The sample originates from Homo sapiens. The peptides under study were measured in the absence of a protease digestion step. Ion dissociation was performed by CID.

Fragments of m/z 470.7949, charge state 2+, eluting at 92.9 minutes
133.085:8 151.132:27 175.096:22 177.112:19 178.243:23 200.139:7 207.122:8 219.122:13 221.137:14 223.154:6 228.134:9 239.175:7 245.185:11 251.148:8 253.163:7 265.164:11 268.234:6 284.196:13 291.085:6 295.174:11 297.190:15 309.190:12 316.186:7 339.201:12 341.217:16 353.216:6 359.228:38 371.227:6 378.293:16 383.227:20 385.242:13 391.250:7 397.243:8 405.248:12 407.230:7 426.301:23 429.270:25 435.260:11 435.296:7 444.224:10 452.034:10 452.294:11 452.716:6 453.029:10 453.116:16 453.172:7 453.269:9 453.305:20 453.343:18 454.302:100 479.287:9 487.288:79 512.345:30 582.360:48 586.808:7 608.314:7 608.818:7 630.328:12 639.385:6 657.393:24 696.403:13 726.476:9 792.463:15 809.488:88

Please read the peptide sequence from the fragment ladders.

The precursor has m/z 470.7949 and charge 2+, which gives a neutral mass of 939.575 Da.

The y series goes from the C-terminus, and its starting value is water plus a proton (19.018):
y2 245.185: +226.167 = perhaps L/I + L/I
y3 359.228: +114.043 = N
y4 487.288: +128.060 = Q
y6 657.393: +170.105 = a gap, perhaps A + V, or G + L/I
Subtract the last y ion from the whole peptide (MH+): 283.19 = a stretch that the mass alone does not identify

The b ions, taken from the N-terminus, build up from a proton (1.007):
b? 284.196: +283.189 = a stretch that the mass alone does not identify
b? 341.217: +57.021 = G
b? 454.302: +113.085 = L/I
b? 582.360: +128.058 = Q
b? 696.403: +114.043 = N
b? 809.488: +113.085 = L/I
From the last b ion to the whole peptide (MH+, less water): 113.08 = L/I

Reading, N- to C-terminus: <283.189>GLQNLL (unresolved stretches are given as masses). Leu and Ile weigh the same, so both are written L.

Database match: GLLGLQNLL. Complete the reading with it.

283.189: GLL, 283.190 by calculation
Calculated mass 939.575 Da; observed 939.575 Da.

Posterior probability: 85%
Alternatives: GIIGIQNLI, 10%
Ion assignments (best match):
245.19	y2
359.23	y3
487.29	y4
657.39	y6
284.20	b3
341.22	b4
454.30	b5
582.36	b6
696.40	b7
809.49	b8
792.46	b8-NH3
200.14	internal NL-CO
228.13	internal NL